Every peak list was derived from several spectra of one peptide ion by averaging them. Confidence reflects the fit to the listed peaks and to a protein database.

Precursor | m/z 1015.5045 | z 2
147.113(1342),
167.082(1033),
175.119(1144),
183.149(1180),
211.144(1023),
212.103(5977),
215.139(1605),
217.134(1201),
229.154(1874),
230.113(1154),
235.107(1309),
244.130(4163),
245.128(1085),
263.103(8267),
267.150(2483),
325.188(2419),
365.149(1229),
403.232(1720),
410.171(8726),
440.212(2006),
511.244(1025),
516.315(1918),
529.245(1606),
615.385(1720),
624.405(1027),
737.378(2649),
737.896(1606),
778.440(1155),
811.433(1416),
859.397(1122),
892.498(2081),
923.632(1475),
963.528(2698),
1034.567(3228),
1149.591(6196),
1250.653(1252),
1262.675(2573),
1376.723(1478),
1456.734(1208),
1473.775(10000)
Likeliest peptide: FDFFPNIDAANYVLNAAK
Posterior probability: 0.99
Mods: none
Calculated monoisotopic mass: 2028.9945 Da
Explained intensity: 72%
Fragment assignments:
147.113	y(1)
403.232	y(4)
516.315	y(5)
615.385	y(6)
778.440	y(7)
892.498	y(8)
963.528	y(9)
1034.567	y(10)
1149.591	y(11)
1262.675	y(12)
1376.723	y(13)
1473.775	y(14)
737.378	y(14)^2
263.103	b(2)
410.171	b(3)
1456.734	y(14)-17
235.107	a(2)
212.103	int. PN
217.134	int. FP-28
245.128	int. FP
325.188	int. PNI
440.212	int. PNID

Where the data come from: Source species: Escherichia coli. Method used for fragmentation: HCD.